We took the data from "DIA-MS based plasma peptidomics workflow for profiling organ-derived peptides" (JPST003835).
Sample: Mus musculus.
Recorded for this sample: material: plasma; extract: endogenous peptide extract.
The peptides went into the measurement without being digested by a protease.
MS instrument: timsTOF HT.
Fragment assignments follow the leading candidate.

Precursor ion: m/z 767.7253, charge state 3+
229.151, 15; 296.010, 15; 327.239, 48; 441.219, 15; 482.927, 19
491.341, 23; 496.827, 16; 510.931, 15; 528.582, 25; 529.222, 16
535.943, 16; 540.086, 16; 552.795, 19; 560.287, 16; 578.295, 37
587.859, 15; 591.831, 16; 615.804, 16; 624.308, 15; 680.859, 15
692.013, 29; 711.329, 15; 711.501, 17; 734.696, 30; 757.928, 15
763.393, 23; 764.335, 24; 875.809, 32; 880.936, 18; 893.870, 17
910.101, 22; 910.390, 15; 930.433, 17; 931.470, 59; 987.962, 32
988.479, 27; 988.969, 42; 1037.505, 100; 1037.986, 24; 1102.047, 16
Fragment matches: y2 +PI (229.151), y5 +HPD (578.295), y10^2+ (591.831), y18^2+ (987.962), y19^2+ +V (1037.505), b3 +VKV (327.239), b12^2+ (624.308), b13^2+ +L (680.859), y5-H2O (560.287), b12-NH3^2+ (615.804)
Possible identities:
  VKVTDSGSSEEKLYSLHPDPI: 90%
Modified residues: none
Monoisotopic mass: 2300.1536 Da
Matched intensity: 32%
Bonds covered: 7 of 20
Protein: Osteopontin (Spp1, P10923)
Species: Mus musculus
Observed mass: 2300.154 Da
Order not shown by the fragments: V1-K2, T4-E11, Y14-L16, H17-D19, P20-I21